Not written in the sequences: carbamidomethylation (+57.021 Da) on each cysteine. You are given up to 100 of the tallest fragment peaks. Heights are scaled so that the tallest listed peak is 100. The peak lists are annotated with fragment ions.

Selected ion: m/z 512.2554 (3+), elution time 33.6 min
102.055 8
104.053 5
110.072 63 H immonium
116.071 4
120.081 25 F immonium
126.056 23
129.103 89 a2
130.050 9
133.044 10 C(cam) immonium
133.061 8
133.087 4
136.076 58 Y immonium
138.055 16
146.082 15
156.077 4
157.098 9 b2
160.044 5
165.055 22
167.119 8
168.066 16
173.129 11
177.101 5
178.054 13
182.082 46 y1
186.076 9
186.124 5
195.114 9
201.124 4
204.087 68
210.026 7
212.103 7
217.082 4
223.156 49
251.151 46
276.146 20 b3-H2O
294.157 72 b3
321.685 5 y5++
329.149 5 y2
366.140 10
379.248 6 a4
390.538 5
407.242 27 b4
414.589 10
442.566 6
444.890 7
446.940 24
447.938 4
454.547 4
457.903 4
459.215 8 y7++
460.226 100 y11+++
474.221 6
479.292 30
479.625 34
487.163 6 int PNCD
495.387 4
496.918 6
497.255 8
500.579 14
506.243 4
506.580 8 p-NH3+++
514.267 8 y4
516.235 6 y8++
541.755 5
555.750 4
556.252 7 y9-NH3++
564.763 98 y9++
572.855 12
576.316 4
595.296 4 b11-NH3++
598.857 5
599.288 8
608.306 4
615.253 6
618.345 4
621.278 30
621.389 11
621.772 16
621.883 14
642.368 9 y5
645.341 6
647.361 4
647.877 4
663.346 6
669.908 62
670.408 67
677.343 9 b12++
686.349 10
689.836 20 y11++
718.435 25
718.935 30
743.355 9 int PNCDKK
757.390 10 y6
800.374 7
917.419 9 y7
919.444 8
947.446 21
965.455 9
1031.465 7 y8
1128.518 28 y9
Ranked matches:
- GVHIPNCDKKGFY (very high, 99%)
Formula: C69H103N19O19S; Calculated mass: 1533.7398 Da; Backbone bonds with an ion: 10 of 12; Organism: Homo sapiens; Neutral mass: 1533.744 Da

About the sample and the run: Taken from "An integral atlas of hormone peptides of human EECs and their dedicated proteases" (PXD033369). The material is from Homo sapiens. No digest: the peptides were measured without adding a protease. The mass spectrometer was Orbitrap Exploris 480.